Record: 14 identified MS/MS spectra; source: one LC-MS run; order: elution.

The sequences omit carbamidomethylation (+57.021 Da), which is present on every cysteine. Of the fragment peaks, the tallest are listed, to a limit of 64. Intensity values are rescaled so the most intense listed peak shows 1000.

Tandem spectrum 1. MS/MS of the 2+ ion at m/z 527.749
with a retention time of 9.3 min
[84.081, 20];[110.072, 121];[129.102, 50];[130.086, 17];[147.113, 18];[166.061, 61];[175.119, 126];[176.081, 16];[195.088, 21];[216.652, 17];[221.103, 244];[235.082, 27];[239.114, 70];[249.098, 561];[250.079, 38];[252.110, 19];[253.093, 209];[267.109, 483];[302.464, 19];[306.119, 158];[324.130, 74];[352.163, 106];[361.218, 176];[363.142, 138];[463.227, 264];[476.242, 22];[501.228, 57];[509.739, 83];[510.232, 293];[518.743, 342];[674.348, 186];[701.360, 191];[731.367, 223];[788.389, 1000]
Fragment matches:
* 110.072 = imm. H
* 175.119 = y1
* 195.088 = HG internal
* 239.114 = a2
* 249.098 = b2-H2O
* 252.110 = HGG internal
* 267.109 = b2
* 306.119 = b3-H2O
* 324.130 = b3
* 361.218 = y3
* 363.142 = b4-H2O
* 463.227 = y9 2+
* 476.242 = y4
* 518.743 = p-H2O 2+
* 674.348 = y6
* 731.367 = y7
* 788.389 = y8
Matches: {"EHGGPTDSVR": 0.99}
PTMs: none
Precursor neutral mass: 1053.483 Da

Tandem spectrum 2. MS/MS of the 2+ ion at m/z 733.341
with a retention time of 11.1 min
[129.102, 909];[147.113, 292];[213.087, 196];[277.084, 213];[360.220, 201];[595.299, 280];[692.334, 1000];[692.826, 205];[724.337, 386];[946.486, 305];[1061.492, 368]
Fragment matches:
* 129.102 = y1-H2O
* 147.113 = y1
* 213.087 = b2-CH4SO
* 277.084 = b2
* 360.220 = y3
* 595.299 = y10 2+
* 724.337 = p-H2O 2+
* 946.486 = y8
* 1061.492 = y9
Matches: {"EM(+15.99)KDNTFSHNVK": 0.90}
PTMs: oxidation on M2
Precursor neutral mass: 1464.667 Da

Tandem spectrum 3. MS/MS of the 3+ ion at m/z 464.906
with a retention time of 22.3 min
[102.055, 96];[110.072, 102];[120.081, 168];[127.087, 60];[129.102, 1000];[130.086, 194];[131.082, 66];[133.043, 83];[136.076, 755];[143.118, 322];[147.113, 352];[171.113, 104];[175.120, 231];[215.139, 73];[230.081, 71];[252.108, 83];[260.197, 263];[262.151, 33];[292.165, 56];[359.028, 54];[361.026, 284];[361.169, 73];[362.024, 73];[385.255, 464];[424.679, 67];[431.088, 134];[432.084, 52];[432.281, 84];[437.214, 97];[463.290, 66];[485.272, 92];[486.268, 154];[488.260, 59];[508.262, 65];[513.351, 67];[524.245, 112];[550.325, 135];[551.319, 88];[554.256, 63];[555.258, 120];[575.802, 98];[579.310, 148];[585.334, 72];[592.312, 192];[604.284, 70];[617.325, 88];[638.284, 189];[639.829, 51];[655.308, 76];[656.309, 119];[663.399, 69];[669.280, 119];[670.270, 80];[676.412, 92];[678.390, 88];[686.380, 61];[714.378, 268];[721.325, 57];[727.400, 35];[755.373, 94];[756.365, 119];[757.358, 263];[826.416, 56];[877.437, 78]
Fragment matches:
* 129.102 = y1-H2O
* 130.086 = y1-NH3
* 133.043 = imm. C(cam)
* 136.076 = imm. Y
* 147.113 = y1
* 260.197 = y2
* 432.281 = y4
* 575.802 = y10 2+
* 592.312 = y5
* 639.829 = y11 2+
* 755.373 = y6
* 826.416 = y7
Matches: {"NQRPAAYCTALK": 0.99}
PTMs: only the fixed ones
Precursor neutral mass: 1391.696 Da

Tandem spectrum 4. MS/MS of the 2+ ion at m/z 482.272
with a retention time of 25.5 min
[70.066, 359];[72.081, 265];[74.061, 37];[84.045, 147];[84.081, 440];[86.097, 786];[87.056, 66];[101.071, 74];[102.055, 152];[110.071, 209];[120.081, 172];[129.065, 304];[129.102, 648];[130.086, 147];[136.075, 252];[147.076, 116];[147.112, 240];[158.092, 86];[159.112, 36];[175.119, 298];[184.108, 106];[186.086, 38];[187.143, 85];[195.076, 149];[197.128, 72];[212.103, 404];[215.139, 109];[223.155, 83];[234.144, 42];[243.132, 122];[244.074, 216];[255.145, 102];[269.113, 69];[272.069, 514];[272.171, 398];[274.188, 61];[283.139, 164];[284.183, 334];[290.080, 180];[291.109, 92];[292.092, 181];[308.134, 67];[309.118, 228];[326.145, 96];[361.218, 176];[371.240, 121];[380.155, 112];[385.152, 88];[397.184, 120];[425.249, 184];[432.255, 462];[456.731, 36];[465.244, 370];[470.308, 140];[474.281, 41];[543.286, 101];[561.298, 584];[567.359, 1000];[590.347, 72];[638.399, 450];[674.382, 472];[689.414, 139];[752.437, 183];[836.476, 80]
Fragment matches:
* 70.066 = imm. P
* 72.081 = imm. V
* 87.056 = a1
* 158.092 = y1-NH3
* 175.119 = y1
* 184.108 = a2
* 195.076 = b2-NH3
* 212.103 = b2
* 255.145 = y2-NH3
* 272.171 = y2
* 283.139 = PNA internal
* 284.183 = y5 2+
* 308.134 = b3-H2O
* 309.118 = b3-NH3
* 326.145 = b3
* 371.240 = y3
* 380.155 = b4-NH3
* 397.184 = b4
* 425.249 = y8 2+
* 470.308 = y4
* 567.359 = y5
* 638.399 = y6
* 752.437 = y7
Matches: {"NPNAPVVPR": 0.99}
PTMs: none
Precursor neutral mass: 962.529 Da
Further peaks fit a co-eluting peptide: ECLEASVR/2 at m/z 482.23, with y2 274.188, b2 290.080, y3 361.218, y4 432.255, y5 561.298, y6 674.382

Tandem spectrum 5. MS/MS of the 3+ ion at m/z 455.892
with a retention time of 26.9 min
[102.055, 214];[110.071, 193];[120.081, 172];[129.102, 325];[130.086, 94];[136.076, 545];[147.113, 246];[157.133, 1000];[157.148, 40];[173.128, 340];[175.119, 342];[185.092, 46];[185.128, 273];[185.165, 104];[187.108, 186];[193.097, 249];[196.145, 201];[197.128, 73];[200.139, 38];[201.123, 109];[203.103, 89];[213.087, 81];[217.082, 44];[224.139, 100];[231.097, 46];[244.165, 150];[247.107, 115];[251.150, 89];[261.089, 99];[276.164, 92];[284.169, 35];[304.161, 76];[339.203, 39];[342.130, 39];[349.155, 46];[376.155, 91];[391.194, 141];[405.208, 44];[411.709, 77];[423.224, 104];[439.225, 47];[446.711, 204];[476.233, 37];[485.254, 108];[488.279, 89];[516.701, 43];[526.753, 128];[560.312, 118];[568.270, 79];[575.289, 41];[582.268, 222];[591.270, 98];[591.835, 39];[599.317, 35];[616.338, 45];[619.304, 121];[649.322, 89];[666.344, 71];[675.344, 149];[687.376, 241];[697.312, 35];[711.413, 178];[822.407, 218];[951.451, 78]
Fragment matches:
* 102.055 = imm. E
* 120.081 = imm. F
* 157.133 = a2
* 175.119 = y1
* 185.128 = b2
* 304.161 = y2
* 411.709 = y6 2+
* 476.233 = y7 2+
* 526.753 = y8 2+
* 560.312 = y4
* 582.268 = y9-H2O 2+
* 591.270 = y9 2+
* 675.344 = y5
* 822.407 = y6
* 951.451 = y7
Matches: {"AIETEFDQKER": 0.99}
PTMs: none
Precursor neutral mass: 1364.654 Da

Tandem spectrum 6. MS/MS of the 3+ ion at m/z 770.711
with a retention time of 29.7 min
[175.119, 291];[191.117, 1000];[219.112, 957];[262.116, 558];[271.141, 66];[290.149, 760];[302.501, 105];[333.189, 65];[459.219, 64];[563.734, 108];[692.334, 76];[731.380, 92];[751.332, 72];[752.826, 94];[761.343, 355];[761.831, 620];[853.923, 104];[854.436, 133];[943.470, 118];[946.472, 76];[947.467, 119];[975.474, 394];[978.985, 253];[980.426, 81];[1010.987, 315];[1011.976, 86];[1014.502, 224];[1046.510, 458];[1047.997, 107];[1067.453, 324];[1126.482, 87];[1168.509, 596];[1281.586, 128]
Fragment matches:
* 191.117 = a2
* 219.112 = b2
* 271.141 = AAGA internal
* 290.149 = b3
* 459.219 = KDNT internal
* 731.380 = y6
* 853.923 = y14 2+
* 943.470 = y17-CH4SO 2+
* 946.472 = y8
* 975.474 = y17 2+
* 978.985 = y18-CH4SO 2+
* 1010.987 = y18 2+
* 1014.502 = y19-CH4SO 2+
* 1046.510 = y19 2+
Matches: {"AFAAGADIKEM(+15.99)KDNTFSHNVK": 0.90}
PTMs: oxidation on M11
Precursor neutral mass: 2309.111 Da

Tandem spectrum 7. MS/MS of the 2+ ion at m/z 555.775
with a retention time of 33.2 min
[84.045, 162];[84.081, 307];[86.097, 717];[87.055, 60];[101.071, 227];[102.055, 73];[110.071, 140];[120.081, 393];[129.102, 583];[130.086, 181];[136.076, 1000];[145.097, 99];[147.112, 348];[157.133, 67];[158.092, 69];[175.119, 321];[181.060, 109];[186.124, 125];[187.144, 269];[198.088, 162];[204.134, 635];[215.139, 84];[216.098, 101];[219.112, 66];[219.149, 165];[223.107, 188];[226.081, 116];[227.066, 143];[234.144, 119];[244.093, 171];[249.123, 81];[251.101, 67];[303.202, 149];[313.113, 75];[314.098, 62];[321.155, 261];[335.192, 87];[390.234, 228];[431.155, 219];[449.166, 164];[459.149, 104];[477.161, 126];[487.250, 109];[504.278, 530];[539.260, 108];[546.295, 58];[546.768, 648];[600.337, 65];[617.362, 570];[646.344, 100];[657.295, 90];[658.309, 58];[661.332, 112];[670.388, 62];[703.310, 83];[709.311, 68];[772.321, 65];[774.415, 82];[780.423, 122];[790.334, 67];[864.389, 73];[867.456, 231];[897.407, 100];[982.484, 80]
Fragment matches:
* 84.045 = imm. Q-NH3
* 84.081 = imm. K-NH3
* 86.097 = imm. L/I
* 87.055 = imm. N
* 101.071 = a1
* 129.102 = y1-H2O
* 130.086 = y1-NH3
* 136.076 = imm. Y
* 147.112 = y1
* 186.124 = y2-H2O
* 204.134 = y2
* 216.098 = a2
* 223.107 = SY-CO internal
* 226.081 = b2-H2O
* 227.066 = b2-NH3
* 244.093 = b2
* 251.101 = SY internal
* 303.202 = y3
* 313.113 = b3-H2O
* 314.098 = b3-NH3
* 390.234 = y4
* 477.161 = b4-NH3
* 487.250 = y5-NH3
* 504.278 = y5
* 546.768 = p-H2O 2+
* 600.337 = y6-NH3
* 617.362 = y6
* 703.310 = b6-H2O
* 780.423 = y7
* 790.334 = b7-H2O
* 867.456 = y8
* 982.484 = y9
Matches: {"QDSYLNSVGK": 0.99}
PTMs: none
Precursor neutral mass: 1109.535 Da

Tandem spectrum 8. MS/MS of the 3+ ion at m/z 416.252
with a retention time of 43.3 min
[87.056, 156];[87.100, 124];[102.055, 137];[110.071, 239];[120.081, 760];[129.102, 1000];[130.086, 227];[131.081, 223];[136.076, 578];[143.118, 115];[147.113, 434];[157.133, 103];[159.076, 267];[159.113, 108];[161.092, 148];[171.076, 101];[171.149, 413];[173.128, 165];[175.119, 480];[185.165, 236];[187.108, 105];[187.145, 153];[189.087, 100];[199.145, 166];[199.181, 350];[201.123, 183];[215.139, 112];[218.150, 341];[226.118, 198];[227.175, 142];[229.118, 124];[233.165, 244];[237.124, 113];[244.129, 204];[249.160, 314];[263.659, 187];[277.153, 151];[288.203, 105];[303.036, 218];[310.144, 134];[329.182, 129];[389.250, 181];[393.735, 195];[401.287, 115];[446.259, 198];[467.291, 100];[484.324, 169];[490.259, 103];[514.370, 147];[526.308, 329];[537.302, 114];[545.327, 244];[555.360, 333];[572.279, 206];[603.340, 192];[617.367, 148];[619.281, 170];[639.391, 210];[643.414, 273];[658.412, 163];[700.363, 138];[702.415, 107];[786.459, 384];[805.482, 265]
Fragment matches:
* 102.055 = imm. E
* 120.081 = imm. F
* 129.102 = y1-H2O
* 130.086 = y1-NH3
* 147.113 = y1
* 171.149 = a2
* 199.145 = b2
* 201.123 = y2-NH3
* 218.150 = y2
* 329.182 = y3-H2O
* 446.259 = y4
* 467.291 = y8 2+
* 545.327 = y5
* 658.412 = y6
* 702.415 = b6
* 805.482 = y7
Matches: {"VVDKFIVVEAK": 0.99}
PTMs: none
Precursor neutral mass: 1245.734 Da
Further peaks fit a co-eluting peptide: TGNSVFLHITR/3 at m/z 415.56, with b2 159.076, y1 175.119, y3 389.250, y4 526.308, y5 639.391, y6 786.459

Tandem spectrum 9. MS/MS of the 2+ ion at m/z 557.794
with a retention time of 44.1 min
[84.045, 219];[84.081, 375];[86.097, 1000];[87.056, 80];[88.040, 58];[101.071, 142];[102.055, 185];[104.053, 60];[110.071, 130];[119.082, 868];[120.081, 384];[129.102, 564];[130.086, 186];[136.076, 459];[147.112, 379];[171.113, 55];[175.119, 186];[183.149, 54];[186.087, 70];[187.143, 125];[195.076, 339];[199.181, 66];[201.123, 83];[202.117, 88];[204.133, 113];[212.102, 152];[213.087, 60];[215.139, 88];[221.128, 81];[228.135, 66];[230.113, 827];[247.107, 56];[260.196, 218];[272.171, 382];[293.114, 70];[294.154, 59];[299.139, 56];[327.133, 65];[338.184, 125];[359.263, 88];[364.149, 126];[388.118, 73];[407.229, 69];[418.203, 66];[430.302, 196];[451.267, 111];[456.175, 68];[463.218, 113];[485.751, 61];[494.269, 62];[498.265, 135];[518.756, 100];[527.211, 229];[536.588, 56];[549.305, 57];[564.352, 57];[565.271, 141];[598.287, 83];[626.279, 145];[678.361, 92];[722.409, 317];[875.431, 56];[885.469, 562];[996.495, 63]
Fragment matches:
* 84.045 = imm. E-H2O
* 84.081 = imm. K-NH3
* 86.097 = imm. L/I
* 101.071 = imm. Q
* 102.055 = imm. E
* 129.102 = y1-H2O
* 130.086 = y1-NH3
* 136.076 = imm. Y
* 147.112 = y1
* 171.113 = AV internal
* 202.117 = a2
* 212.102 = b2-H2O
* 213.087 = b2-NH3
* 230.113 = b2
* 260.196 = y2
* 293.114 = YE internal
* 299.139 = YY-CO internal
* 327.133 = YY internal
* 359.263 = y3
* 364.149 = YEA internal
* 430.302 = y4
* 456.175 = YYE internal
* 463.218 = YEAV internal
* 498.265 = y8-H2O 2+
* 527.211 = YYEA internal
* 722.409 = y6
* 885.469 = y7
* 996.495 = y8-NH3
Matches: {"TQYYEAVIK": 0.99}
PTMs: none
Precursor neutral mass: 1113.573 Da

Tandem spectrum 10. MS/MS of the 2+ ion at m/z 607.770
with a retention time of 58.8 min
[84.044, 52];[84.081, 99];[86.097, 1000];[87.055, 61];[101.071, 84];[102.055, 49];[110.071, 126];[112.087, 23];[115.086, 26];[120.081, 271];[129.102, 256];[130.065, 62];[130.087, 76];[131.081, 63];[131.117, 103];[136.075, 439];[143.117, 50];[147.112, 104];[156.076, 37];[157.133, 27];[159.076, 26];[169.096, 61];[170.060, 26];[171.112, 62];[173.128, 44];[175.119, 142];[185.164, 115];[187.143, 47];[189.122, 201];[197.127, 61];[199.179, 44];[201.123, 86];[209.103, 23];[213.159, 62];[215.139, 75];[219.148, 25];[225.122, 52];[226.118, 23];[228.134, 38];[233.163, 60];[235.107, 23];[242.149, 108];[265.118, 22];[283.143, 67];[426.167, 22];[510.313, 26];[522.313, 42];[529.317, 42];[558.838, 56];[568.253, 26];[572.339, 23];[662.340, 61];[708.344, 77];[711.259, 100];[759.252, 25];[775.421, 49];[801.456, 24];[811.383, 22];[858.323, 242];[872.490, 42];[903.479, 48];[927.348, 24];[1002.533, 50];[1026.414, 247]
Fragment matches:
* 84.044 = imm. E-H2O
* 86.097 = imm. L/I
* 102.055 = imm. E
* 110.071 = imm. H
* 120.081 = imm. F
* 171.112 = y2-H2O
* 189.122 = y2
* 242.149 = y3-H2O
* 711.259 = b6
* 858.323 = b7
* 1026.414 = b9
Matches: {"VDDEHDFPALG": 0.90}
PTMs: none
Precursor neutral mass: 1213.525 Da

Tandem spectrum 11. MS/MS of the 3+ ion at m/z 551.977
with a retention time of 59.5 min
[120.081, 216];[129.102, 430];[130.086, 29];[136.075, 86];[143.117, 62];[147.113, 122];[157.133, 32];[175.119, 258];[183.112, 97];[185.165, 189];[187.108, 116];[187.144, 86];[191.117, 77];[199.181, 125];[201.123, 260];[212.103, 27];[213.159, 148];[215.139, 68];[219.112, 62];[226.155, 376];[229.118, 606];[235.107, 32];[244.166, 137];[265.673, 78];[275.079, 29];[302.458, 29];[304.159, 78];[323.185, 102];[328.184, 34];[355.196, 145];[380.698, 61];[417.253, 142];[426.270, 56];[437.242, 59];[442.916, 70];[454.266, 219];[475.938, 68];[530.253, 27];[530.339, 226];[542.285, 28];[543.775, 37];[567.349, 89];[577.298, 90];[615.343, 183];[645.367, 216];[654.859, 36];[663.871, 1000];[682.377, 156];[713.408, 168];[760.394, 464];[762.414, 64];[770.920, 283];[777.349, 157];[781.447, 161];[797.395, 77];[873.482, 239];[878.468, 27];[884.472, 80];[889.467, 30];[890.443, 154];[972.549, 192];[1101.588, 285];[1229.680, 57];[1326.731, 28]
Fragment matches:
* 175.119 = y1
* 185.165 = VI-CO internal
* 201.123 = a2
* 213.159 = VI internal
* 226.155 = PK internal
* 229.118 = b2
* 265.673 = y4 2+
* 323.185 = y5 2+
* 328.184 = b3
* 355.196 = PKE internal
* 380.698 = y6 2+
* 417.253 = y3
* 437.242 = y7 2+
* 442.916 = y11 3+
* 454.266 = VPKE internal
* 475.938 = y12 3+
* 530.339 = y4
* 567.349 = PKEVI internal
* 615.343 = y10 2+
* 645.367 = y5
* 654.859 = y11-H2O 2+
* 663.871 = y11 2+
* 682.377 = b6
* 713.408 = y12 2+
* 760.394 = y6
* 762.414 = y13-NH3 2+
* 770.920 = y13 2+
* 781.447 = b7
* 873.482 = y7
* 972.549 = y8
* 1101.588 = y9
* 1229.680 = y10
* 1326.731 = y11
Matches: {"IDVPKEVIDDLNKR": 0.99}
PTMs: none
Precursor neutral mass: 1652.909 Da

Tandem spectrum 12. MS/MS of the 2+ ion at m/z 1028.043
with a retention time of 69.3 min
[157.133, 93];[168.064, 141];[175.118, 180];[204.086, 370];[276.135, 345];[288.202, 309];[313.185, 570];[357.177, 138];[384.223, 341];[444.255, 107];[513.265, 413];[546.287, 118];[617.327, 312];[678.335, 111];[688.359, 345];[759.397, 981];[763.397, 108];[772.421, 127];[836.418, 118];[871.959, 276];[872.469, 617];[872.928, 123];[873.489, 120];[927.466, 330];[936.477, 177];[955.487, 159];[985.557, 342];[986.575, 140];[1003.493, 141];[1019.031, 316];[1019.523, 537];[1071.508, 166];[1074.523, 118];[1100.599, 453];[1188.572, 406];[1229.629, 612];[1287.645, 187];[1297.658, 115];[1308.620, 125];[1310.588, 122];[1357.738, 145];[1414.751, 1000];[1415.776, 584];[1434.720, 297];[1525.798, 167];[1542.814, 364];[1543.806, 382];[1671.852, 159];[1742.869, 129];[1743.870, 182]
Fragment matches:
* 157.133 = a2
* 175.118 = y1
* 288.202 = y2
* 313.185 = b3
* 384.223 = b4
* 513.265 = b5
* 546.287 = y4
* 617.327 = y5
* 688.359 = y6
* 759.397 = y7
* 763.397 = y14-NH3 2+
* 836.418 = y15 2+
* 871.959 = y16 2+
* 872.469 = y8
* 927.466 = y17-NH3 2+
* 955.487 = b9
* 985.557 = y9
* 1019.031 = p-H2O 2+
* 1019.523 = p-NH3 2+
* 1100.599 = y10
* 1229.629 = y11
* 1357.738 = y12
* 1414.751 = y13
* 1525.798 = y14-NH3
* 1542.814 = y14
* 1543.806 = y14 iso1
* 1671.852 = y15
* 1742.869 = y16
* 1743.870 = y16 iso1
Matches: {"ALQAEQGKEDLIAAAEELR": 0.99}
PTMs: none
Precursor neutral mass: 2054.071 Da
Further peaks fit a co-eluting peptide: YASDALFVNAGQTCIAPTR/2 at m/z 1028.00, with y4 444.255, y9 1003.493, y11 1188.572, y12 1287.645, y13 1434.720

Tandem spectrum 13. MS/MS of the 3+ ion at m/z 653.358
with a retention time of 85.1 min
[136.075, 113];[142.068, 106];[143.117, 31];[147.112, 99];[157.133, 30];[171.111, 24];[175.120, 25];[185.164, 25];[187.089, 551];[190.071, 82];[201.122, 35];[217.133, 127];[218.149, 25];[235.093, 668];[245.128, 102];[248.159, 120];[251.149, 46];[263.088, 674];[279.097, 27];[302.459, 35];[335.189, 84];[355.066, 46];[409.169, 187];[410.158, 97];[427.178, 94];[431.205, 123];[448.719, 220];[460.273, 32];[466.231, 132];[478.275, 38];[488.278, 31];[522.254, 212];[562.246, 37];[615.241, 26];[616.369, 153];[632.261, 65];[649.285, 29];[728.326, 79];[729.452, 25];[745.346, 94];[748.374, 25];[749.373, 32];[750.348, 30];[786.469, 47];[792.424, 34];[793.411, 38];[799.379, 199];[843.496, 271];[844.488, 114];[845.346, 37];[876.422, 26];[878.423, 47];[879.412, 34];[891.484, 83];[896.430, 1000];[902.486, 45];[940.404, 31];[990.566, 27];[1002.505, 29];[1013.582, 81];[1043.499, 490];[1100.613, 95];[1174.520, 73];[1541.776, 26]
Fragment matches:
* 147.112 = y1
* 201.122 = y2-NH3
* 218.149 = y2
* 460.273 = y4
* 615.241 = b6-NH3
* 616.369 = y6
* 632.261 = b6
* 728.326 = b7-NH3
* 729.452 = y7
* 745.346 = b7
* 786.469 = y8
* 843.496 = y9
* 1002.505 = b10
* 1013.582 = y11
* 1100.613 = y12
Matches: {"MANSDILISGLGGLGVEIAK": 0.99}
PTMs: none
Precursor neutral mass: 1957.052 Da
Further peaks fit a co-eluting peptide: MMFPFWMSTK/2 at m/z 653.30, with y2 248.159, b2 263.088, y3 335.189, b3 410.158, y4 466.231, y6 799.379, y7 896.430, y8 1043.499

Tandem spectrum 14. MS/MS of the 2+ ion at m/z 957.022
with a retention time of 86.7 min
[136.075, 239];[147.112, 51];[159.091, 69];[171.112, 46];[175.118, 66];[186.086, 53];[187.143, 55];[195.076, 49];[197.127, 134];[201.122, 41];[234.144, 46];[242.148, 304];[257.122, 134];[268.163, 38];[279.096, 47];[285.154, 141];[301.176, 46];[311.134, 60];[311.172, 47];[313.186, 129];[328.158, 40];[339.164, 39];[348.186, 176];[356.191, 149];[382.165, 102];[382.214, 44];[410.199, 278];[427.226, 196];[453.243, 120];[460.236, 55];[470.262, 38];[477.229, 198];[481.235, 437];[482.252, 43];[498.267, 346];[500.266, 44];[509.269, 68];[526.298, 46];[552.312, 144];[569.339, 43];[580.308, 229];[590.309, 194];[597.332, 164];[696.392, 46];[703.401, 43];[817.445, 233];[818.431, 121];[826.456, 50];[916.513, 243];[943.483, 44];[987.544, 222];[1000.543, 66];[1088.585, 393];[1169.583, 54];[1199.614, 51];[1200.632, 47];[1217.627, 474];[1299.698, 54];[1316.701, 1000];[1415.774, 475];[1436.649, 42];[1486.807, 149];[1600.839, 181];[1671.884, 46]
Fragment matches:
* 147.112 = y1
* 171.112 = AV internal
* 186.086 = AN internal
* 242.148 = b3
* 257.122 = ANA internal
* 285.154 = VAN internal
* 313.186 = b4
* 348.186 = y3
* 356.191 = AVAN internal
* 410.199 = b5-NH3
* 427.226 = b5
* 470.262 = NIIE internal
* 477.229 = y4
* 481.235 = b6-NH3
* 498.267 = b6
* 569.339 = a7
* 580.308 = b7-NH3
* 590.309 = y5
* 597.332 = b7
* 696.392 = b8
* 703.401 = y6
* 817.445 = y7
* 916.513 = y8
* 987.544 = y9
* 1088.585 = y10
* 1199.614 = y11-H2O
* 1200.632 = y11-NH3
* 1217.627 = y11
* 1299.698 = y12-NH3
* 1316.701 = y12
* 1415.774 = y13
* 1486.807 = y14
* 1600.839 = y15
* 1671.884 = y16
Matches: {"AAVANAVVETAVNIIESNK": 0.99}
PTMs: none
Precursor neutral mass: 1912.029 Da

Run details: Sampled organism(s): Nasonia vitripennis. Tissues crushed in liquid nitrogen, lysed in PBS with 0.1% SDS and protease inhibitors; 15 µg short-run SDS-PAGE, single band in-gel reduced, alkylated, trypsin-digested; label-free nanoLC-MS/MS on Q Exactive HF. Digested with trypsin. Mass spectrometer used: Q Exactive HF.